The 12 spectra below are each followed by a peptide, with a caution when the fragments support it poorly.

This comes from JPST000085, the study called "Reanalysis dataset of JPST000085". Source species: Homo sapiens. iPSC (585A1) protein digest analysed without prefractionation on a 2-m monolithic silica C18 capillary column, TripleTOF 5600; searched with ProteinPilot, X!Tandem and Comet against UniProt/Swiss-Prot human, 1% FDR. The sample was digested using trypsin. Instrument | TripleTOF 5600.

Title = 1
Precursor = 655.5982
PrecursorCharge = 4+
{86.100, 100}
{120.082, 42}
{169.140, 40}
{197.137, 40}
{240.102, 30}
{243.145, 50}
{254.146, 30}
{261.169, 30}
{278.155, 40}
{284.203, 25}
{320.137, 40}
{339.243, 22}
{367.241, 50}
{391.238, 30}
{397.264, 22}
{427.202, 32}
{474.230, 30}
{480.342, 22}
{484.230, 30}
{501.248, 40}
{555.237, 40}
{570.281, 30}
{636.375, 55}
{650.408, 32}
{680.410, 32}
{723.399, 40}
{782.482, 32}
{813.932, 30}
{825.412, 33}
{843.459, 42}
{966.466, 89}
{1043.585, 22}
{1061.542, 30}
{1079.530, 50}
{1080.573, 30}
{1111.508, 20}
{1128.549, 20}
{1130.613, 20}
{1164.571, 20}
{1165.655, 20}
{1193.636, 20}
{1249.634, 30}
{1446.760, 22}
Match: IEQEFLTEALPVGLIGMNC(+57.02)ILMK (confidence 0.90)
Annotation:
278.155 y2
391.238 y3
966.466 y8
1079.530 y9
1249.634 y11
723.399 y13^2+
501.248 int(NC(+57.02)IL)
120.082 F immonium

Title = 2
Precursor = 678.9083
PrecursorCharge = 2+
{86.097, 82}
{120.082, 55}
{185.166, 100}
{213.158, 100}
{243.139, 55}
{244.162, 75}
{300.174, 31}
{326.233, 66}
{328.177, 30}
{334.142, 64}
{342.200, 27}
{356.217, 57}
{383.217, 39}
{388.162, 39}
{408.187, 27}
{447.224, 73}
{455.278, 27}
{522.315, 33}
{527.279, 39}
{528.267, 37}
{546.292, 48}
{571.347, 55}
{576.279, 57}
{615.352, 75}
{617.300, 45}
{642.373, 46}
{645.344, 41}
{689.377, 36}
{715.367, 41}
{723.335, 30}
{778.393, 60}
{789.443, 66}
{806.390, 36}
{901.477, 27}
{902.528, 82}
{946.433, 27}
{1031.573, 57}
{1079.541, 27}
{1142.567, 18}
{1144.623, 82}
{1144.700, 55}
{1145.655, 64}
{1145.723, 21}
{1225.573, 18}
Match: IVLELFADIVPK (confidence 0.99)
Annotation:
244.162 y2
571.347 y5
642.373 y6
789.443 y7
902.528 y8
1031.573 y9
213.158 b2
455.278 b4
901.477 b8
185.166 a2
342.200 int(VLE)
356.217 int(LEL)
86.097 L/I immonium
120.082 F immonium

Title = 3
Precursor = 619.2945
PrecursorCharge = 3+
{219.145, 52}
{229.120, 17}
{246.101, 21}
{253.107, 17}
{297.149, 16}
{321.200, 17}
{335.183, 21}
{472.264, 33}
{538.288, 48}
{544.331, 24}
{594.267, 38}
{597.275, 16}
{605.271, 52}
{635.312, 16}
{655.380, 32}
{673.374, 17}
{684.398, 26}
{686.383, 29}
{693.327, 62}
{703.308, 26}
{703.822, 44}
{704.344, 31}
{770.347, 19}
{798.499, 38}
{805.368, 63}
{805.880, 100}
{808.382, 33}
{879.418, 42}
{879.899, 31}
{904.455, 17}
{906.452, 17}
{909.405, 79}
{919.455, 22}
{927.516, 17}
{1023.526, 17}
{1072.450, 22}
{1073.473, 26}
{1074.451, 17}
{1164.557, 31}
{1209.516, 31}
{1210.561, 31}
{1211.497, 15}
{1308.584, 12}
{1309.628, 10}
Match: VFGFPVHYTDVSNMSR (confidence 0.90)
Annotation:
594.267 y5
693.327 y6
909.405 y8
1072.450 y9
1209.516 y10
605.271 y10^2+
1308.584 y11
805.368 y14^2+
219.145 a2

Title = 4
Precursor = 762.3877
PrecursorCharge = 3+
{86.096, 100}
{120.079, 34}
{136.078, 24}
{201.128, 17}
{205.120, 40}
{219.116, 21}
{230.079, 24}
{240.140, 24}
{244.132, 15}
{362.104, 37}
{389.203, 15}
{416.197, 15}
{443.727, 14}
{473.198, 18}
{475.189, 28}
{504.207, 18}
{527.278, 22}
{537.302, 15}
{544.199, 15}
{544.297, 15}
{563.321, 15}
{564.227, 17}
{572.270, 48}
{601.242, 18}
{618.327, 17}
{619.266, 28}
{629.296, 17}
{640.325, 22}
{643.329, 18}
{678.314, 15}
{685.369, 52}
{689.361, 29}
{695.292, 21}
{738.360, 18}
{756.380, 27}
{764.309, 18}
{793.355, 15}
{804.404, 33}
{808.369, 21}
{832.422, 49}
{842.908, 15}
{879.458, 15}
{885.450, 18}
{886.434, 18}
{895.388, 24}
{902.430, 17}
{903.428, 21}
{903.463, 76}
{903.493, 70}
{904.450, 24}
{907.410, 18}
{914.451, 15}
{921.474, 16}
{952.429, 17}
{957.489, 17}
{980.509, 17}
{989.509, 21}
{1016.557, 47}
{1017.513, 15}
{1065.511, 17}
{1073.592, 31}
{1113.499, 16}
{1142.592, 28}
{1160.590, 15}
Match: VDKNDIFAIGSLMDDYLGLVS (confidence 0.90)
Annotation:
205.120 y2
572.270 b5
832.422 b7
903.463 b8
1016.557 b9
1160.590 b11
885.450 b8-H2O
886.434 b8-NH3
443.727 b8-NH3^2+
1142.592 b11-H2O
756.380 parent-H2O^3+
362.104 int(MDD)
473.198 int(DKND)
475.189 int(LMDD)
86.096 L/I immonium
120.079 F immonium
136.078 Y immonium

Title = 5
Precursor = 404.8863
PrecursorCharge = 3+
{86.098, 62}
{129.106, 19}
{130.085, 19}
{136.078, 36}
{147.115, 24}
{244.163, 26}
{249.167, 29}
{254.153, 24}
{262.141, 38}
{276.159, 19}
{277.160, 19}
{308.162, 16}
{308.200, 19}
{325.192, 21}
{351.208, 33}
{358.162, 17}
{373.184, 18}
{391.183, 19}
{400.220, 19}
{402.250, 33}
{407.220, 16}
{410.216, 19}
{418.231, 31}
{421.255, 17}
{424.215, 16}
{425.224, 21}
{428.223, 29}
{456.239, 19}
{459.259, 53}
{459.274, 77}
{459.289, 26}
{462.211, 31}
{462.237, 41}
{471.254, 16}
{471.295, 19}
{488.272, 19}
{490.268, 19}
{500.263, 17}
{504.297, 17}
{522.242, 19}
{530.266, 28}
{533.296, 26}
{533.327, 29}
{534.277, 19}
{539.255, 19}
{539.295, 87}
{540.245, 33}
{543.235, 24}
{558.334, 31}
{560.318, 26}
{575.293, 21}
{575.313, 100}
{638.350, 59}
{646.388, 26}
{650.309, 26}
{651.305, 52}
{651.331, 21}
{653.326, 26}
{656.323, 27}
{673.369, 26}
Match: VPINDVLAEDK (confidence 0.95)
Annotation:
147.115 y1
262.141 y2
391.183 y3
462.211 y4
575.313 y5
638.350 b6
130.085 y1-NH3
86.098 L/I immonium

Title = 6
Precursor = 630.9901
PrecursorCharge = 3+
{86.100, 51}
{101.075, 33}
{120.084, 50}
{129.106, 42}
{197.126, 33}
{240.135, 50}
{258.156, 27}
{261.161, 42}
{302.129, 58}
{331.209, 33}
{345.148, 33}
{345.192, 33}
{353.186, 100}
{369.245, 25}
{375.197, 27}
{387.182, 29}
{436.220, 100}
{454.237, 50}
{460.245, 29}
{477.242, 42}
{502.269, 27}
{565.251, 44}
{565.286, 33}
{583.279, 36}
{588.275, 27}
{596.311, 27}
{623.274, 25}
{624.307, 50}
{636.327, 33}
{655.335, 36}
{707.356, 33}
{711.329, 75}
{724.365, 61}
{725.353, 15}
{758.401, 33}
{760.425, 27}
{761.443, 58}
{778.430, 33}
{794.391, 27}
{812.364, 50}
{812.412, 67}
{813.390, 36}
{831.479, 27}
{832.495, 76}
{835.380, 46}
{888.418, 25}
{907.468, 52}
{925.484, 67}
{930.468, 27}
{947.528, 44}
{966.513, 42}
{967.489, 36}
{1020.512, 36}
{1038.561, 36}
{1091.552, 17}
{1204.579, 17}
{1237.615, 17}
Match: (-17.03)-QIQTEAAQLLTSFSEKN (confidence 0.99)
Annotation:
261.161 y2
477.242 y4
624.307 y5
711.329 y6
925.484 y8
1038.561 y9
353.186 b3
454.237 b4
583.279 b5
725.353 b7
966.513 b9
794.391 y7-H2O
907.468 y8-H2O
436.220 b4-H2O
707.356 b7-H2O
86.100 L/I immonium
120.084 F immonium

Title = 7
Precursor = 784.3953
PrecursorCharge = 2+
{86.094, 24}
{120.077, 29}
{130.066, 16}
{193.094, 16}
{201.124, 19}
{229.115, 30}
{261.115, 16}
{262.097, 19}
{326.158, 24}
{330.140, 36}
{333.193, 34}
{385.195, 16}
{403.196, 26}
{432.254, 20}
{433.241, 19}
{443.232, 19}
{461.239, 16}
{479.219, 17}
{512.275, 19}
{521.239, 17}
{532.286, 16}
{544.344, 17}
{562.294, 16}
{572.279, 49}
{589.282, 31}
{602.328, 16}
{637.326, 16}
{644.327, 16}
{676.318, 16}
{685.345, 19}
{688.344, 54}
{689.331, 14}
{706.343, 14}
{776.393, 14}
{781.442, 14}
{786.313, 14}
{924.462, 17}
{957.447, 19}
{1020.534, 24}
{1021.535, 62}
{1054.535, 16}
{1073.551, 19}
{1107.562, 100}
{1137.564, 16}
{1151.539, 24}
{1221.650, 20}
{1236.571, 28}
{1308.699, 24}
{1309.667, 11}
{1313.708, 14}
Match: YPSLSPSAFWVWK (confidence 0.90)
Annotation:
333.193 y2
432.254 y3
1020.534 y8
1107.562 y9
461.239 b4
330.140 b3-H2O
443.232 b4-H2O
403.196 int(PSAF)
688.344 int(PSAFWV)
86.094 L/I immonium

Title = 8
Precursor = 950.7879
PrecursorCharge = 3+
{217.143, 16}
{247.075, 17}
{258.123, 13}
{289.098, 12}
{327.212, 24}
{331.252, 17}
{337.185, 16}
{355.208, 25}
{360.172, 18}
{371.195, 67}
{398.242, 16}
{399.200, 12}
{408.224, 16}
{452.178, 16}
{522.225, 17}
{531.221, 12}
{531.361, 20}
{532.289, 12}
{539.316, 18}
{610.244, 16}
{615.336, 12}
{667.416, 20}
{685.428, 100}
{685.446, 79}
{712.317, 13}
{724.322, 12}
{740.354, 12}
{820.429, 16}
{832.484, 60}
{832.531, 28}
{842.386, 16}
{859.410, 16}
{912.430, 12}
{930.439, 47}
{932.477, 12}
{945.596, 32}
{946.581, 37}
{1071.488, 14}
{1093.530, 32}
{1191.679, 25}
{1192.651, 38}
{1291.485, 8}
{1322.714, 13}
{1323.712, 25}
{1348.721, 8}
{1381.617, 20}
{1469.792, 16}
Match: IEQLC(+57.02)SGAAYC(+57.02)QFMDMLFPGSIALK (confidence 0.60)
Annotation:
685.428 y7
371.195 b3
859.410 b8
930.439 b9
667.416 y7-H2O
912.430 b9-H2O

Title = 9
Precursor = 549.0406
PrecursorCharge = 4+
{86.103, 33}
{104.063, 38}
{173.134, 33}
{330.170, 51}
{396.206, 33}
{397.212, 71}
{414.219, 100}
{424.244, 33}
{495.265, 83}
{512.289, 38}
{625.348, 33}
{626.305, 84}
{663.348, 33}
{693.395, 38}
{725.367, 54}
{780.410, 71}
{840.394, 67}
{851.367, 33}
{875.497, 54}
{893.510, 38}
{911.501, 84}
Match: HYLPLSSILDTLDVMAYNK (confidence 0.90)
Annotation:
495.265 y4
626.305 y5
725.367 y6
840.394 y7
414.219 b3
911.501 b8
396.206 b3-H2O
780.410 b7-H2O
893.510 b8-H2O
330.170 int(LDT)

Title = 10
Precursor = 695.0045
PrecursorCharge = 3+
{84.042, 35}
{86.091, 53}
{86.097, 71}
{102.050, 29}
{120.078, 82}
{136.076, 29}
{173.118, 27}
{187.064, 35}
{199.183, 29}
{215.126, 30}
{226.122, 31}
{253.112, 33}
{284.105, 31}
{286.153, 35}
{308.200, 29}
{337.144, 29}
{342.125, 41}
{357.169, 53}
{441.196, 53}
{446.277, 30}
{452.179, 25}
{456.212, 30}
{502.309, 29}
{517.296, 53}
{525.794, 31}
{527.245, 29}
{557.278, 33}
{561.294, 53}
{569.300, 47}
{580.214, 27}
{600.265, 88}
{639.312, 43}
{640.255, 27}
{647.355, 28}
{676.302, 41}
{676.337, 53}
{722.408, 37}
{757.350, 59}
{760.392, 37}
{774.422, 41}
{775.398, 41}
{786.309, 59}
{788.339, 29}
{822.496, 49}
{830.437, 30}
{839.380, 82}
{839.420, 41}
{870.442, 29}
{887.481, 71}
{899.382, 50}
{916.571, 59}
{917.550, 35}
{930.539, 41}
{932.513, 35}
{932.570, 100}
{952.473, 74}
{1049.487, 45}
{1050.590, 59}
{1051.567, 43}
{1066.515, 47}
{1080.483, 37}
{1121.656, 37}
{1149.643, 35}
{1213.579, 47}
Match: ATEPQMVLFNLYDDWLK (confidence 0.99)
Annotation:
446.277 y3
561.294 y4
676.337 y5
839.380 y6
952.473 y7
1066.515 y8
1213.579 y9
527.245 b5
757.350 b7
870.442 b8
215.126 y3-NH3^2+
1049.487 y8-NH3
86.097 L/I immonium
120.078 F immonium
136.076 Y immonium

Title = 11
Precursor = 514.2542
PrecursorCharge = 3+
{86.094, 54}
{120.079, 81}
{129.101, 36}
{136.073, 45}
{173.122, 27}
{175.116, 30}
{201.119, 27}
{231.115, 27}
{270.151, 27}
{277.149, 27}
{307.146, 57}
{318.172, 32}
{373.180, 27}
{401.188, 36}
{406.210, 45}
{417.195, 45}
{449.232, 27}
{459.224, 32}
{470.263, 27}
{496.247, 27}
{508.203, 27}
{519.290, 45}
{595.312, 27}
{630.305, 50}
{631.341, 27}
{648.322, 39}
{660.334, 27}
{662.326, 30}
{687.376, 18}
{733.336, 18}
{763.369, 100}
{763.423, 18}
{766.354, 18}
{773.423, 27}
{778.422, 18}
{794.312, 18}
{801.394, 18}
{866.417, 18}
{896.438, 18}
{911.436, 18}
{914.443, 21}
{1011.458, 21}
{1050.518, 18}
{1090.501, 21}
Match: SLSELTFDEIVC(+57.02)K (confidence 0.99)
Annotation:
307.146 y2
406.210 y3
519.290 y4
763.369 y6
417.195 b4
631.341 b6
129.101 y1-H2O
373.180 y6-H2O^2+
86.094 L/I immonium
120.079 F immonium

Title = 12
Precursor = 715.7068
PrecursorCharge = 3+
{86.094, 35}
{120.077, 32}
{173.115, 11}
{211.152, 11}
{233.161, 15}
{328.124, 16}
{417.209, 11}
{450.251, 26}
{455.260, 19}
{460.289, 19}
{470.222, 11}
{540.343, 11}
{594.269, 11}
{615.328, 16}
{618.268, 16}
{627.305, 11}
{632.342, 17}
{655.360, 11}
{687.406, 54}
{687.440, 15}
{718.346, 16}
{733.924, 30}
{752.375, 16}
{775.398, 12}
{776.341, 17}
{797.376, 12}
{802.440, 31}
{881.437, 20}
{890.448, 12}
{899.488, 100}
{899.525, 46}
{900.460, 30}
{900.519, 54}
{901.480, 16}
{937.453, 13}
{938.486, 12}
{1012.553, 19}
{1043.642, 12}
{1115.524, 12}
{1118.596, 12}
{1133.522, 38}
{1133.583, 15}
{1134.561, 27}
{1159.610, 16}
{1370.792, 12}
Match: SFSLDEPPLFIPDNIATIR (confidence 0.90)
Annotation:
460.289 y4
687.406 y6
802.440 y7
899.488 y8
450.251 y8^2+
733.924 y13^2+
776.341 b7
417.209 b4-H2O
1115.524 b10-H2O
86.094 L/I immonium